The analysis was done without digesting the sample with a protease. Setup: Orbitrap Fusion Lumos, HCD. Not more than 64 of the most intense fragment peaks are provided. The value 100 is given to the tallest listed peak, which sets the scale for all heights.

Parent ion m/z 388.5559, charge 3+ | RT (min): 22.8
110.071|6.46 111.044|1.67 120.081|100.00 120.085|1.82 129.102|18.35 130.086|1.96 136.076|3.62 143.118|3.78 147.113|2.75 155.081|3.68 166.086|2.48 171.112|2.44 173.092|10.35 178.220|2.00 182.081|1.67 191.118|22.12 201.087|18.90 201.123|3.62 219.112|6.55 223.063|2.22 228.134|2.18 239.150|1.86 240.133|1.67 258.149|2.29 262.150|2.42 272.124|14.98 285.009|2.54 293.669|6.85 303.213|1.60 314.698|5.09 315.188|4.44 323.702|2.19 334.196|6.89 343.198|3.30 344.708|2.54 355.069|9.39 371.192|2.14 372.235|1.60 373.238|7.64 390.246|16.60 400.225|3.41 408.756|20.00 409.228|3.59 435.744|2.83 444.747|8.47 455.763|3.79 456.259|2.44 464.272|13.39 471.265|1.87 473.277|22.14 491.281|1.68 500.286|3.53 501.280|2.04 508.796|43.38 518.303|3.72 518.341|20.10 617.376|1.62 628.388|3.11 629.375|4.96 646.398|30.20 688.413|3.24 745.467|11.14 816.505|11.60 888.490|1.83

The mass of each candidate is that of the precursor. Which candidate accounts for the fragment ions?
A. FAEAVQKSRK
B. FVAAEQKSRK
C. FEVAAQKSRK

Option A.

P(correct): 99%
Ion assignments: 120.081 = immonium F | 129.102 = y1-H2O | 130.086 = y1-NH3 | 143.118 = internal AV-CO | 147.113 = y1 | 171.112 = internal AV | 173.092 = internal AE-CO | 191.118 = a2 | 201.087 = internal AE | 219.112 = b2 | 228.134 = internal VQ | 272.124 = internal AEA | 303.213 = y2 | 314.698 = y5-H2O++ | 315.188 = y5-NH3++ | 323.702 = y5++ | 371.192 = internal AEAV | 372.235 = y3-H2O | 373.238 = y6++ | 390.246 = y3 | 408.756 = y7++ | 464.272 = y8-H2O++ | 473.277 = y8++ | 500.286 = y9-NH3++ | 508.796 = y9++ | 518.341 = y4 | 628.388 = y5-H2O | 629.375 = y5-NH3 | 646.398 = y5 | 745.467 = y6 | 816.505 = y7